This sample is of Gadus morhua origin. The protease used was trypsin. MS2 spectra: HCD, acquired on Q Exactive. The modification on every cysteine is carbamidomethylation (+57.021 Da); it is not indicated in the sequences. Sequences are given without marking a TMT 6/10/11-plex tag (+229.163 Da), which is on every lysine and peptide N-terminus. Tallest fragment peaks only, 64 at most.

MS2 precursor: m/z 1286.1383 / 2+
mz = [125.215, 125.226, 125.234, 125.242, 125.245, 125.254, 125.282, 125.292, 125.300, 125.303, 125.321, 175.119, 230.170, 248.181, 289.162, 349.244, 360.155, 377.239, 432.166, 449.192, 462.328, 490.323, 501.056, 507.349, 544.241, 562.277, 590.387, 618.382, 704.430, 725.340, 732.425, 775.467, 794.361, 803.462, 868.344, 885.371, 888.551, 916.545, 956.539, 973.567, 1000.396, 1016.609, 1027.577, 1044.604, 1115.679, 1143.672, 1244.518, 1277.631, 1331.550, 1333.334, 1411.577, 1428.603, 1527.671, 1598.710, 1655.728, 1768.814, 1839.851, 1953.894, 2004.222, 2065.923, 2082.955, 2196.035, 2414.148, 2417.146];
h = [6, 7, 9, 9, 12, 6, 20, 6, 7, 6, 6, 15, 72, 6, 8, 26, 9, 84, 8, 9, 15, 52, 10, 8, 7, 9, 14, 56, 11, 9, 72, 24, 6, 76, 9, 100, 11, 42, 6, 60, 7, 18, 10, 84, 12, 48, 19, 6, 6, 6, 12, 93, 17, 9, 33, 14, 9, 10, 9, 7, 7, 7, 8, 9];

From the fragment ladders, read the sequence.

The 2+ precursor at m/z 1286.1383 corresponds to a neutral mass of 2570.262 Da.

The y ladder begins at 19.018 (water plus a proton) and is read from the C-terminus:
y1 175.119: +156.101 = R
y2 289.162: +114.043 = N
y3 449.192: +160.030 = C(+57.02)
y4 562.277: +113.085 = L/I
y5 725.340: +163.063 = Y
y6 885.371: +160.031 = C(+57.02)
y7 1000.396: +115.025 = D
y9 1244.518: +244.122 = a gap that may be F + P, or L/I + M (this step gives no order)
y10 1331.550: +87.032 = S
y11 1428.603: +97.053 = P
y12 1527.671: +99.068 = V
y13 1598.710: +71.039 = A
y14 1655.728: +57.018 = G
y15 1768.814: +113.086 = L/I
y16 1839.851: +71.037 = A
y17 1953.894: +114.043 = N
Beyond the last y ion, up to the whole peptide (MH+): 617.38 = an unresolved gap

b ladder from the N-terminus, baseline proton = 1.007:
b1 377.239: +376.232 = F with the terminal +229.16
b2 490.323: +113.084 = L/I
b3 618.382: +128.059 = Q
b4 732.425: +114.043 = N
b5 803.462: +71.037 = A
b6 916.545: +113.083 = L/I
b7 973.567: +57.022 = G
b8 1044.604: +71.037 = A
b9 1143.672: +99.068 = V

Combined: FLQNALGAVPS<gap 244.122>DCYLCNR. These steps give only the mass of each gap. I and L are not distinguished.

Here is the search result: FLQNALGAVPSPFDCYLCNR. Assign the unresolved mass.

244.122 = PF (calculated 244.121)
The peptide's calculated mass is 2570.261 Da.

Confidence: 99%
Peak identities:
m/z 175.12: y1
m/z 230.17: intact tag
m/z 289.16: y2
m/z 349.24: a1
m/z 360.16: int PFD
m/z 377.24: b1
m/z 432.17: y3-NH3
m/z 449.19: y3
m/z 462.33: a2
m/z 490.32: b2
m/z 544.24: int PSPFD
m/z 562.28: y4
m/z 590.39: a3
m/z 618.38: b3
m/z 704.43: a4
m/z 725.34: y5
m/z 732.43: b4
m/z 775.47: a5
m/z 803.46: b5
m/z 868.34: y6-NH3
m/z 885.37: y6
m/z 888.55: a6
m/z 916.55: b6
m/z 956.54: b7-NH3
m/z 973.57: b7
m/z 1000.40: y7
m/z 1016.61: a8
m/z 1027.58: b8-NH3
m/z 1044.60: b8
m/z 1115.68: a9
m/z 1143.67: b9
m/z 1244.52: y9
m/z 1277.63: prec-NH3²⁺
m/z 1331.55: y10
m/z 1411.58: y11-NH3
m/z 1428.60: y11
m/z 1527.67: y12
m/z 1598.71: y13
m/z 1655.73: y14
m/z 1768.81: y15
m/z 1839.85: y16
m/z 1953.89: y17